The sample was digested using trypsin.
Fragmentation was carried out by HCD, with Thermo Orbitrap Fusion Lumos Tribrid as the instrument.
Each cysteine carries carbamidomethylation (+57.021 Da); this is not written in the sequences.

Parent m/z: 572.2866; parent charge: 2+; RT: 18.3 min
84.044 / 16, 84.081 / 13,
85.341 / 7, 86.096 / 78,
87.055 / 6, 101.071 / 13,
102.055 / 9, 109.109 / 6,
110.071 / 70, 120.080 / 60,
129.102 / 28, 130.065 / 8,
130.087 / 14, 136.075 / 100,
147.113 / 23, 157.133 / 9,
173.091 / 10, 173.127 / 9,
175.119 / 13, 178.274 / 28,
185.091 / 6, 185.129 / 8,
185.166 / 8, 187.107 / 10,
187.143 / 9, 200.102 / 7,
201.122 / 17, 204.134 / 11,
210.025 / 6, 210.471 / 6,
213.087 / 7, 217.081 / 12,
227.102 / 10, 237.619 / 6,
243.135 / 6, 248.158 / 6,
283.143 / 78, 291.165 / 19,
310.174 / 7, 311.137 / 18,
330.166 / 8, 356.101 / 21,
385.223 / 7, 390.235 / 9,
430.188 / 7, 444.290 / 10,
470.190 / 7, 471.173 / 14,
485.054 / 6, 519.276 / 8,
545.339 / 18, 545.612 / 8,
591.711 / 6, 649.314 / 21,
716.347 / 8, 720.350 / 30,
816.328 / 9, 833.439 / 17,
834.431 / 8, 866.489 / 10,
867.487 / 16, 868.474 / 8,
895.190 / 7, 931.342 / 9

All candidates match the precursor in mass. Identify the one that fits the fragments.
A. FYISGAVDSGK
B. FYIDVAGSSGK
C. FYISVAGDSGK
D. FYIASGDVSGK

Choice D, FYIASGDVSGK.

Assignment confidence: high, 99%
Fragment assignments:
K-NH3 immonium 84.08
L/I immonium 86.10
F immonium 120.08
y1-H2O 129.10
y1-NH3 130.09
Y immonium 136.08
y1 147.11
internal-IA-CO 157.13
internal-IA 185.13
y2-NH3 187.11
y2 204.13
a2 283.14
y3 291.17
b2 311.14
y4 390.24
y7 649.31
y8 720.35
y9 833.44